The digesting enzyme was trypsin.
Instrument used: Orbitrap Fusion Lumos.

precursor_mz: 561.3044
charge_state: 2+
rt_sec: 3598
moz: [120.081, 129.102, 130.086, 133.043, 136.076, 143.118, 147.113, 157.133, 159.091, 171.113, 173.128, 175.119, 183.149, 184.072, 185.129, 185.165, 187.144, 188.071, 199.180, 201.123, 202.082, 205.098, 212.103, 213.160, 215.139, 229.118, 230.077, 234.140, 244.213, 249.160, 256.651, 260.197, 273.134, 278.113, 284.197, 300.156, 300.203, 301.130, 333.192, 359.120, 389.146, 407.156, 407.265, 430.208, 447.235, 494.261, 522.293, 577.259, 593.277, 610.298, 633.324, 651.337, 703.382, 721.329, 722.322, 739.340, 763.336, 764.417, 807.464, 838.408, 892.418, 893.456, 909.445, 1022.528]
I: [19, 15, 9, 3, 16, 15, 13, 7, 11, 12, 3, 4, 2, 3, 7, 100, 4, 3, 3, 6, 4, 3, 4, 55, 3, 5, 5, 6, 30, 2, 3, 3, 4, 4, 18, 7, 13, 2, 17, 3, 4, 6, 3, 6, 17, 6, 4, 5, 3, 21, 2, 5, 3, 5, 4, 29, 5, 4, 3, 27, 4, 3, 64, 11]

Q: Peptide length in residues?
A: Peptide length = 9 residues.

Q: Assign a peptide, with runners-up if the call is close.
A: VLAVEYNWK (confidence 0.99)

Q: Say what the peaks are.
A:
mz,ion
185.165,a_2
909.445,y_7
213.160,b_2
739.340,y_5
838.408,y_6
610.298,y_4
284.197,b_3
333.192,y_2
447.235,y_3
136.076,immonium Y
129.102,y_1-H2O
143.118,AV-CO internal
147.113,y_1
171.113,AV internal
1022.528,y_8
159.091,immonium W
130.086,y_1-NH3
300.156,AVE internal
185.129,LA internal
157.133,LA-CO internal
430.208,y_3-NH3
407.156,EYN internal
201.123,VE-CO internal
721.329,y_5-H2O
229.118,VE internal
278.113,YN internal
892.418,y_7-NH3
273.134,NW-CO internal
389.146,EYN-H2O internal
593.277,y_4-NH3
301.130,NW internal

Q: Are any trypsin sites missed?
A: None.

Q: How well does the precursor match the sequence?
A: The expected m/z is 561.3031, making the error +2.3 ppm.